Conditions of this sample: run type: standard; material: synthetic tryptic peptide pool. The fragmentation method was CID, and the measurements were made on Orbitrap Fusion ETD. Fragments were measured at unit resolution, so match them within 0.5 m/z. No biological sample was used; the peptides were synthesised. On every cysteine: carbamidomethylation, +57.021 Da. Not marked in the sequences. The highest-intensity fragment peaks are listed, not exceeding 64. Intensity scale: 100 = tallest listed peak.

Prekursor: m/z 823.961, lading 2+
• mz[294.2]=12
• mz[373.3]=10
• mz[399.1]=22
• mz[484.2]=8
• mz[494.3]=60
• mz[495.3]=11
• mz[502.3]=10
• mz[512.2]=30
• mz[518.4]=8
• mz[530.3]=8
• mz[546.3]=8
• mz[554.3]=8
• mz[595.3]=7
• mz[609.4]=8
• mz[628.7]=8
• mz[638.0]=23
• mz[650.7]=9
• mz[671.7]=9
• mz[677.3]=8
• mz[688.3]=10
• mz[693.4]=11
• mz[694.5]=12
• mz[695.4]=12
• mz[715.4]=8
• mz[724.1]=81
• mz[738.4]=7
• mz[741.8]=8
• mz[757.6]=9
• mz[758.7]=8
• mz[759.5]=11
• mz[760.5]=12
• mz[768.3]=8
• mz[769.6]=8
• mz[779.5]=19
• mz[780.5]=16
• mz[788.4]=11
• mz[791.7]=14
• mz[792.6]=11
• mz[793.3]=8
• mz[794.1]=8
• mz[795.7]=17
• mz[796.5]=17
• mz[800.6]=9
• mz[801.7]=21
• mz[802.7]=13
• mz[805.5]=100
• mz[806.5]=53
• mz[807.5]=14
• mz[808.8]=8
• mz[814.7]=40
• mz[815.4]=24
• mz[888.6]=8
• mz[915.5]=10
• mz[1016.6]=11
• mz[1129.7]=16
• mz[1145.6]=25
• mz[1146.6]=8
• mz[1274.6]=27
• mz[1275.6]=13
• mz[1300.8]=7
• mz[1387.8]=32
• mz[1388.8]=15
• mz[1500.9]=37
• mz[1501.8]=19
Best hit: AEFGLLQRTEELLK
How sure: near certain, 99%
Lower-ranked matches: n/a
Modified residues: none | Formula: C74H123N19O23 | Backbone bonds with an ion: 9 of 13 | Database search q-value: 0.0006 | Measured neutral mass: 1645.907 Da | Order not shown by the fragments: A1-E2, G4-L5, L6-Q7, T9-E10
Labelled peaks: 373.3 y3, 502.3 y4, 888.6 y7, 1129.7 y9, 650.7 y11^2+, 724.1 y12^2+, 518.4 b5, 759.5 b7, 915.5 b8, 1145.6 b10, 1274.6 b11, 638.0 b11^2+, 1387.8 b12, 694.5 b12^2+, 1500.9 b13, 715.4 y6-17, 1016.6 y8 or b9, 814.7 parent-18^2+, 1146.6 b10 M+1, 1275.6 b11 M+1, 1388.8 b12 M+1, 1501.8 b13 M+1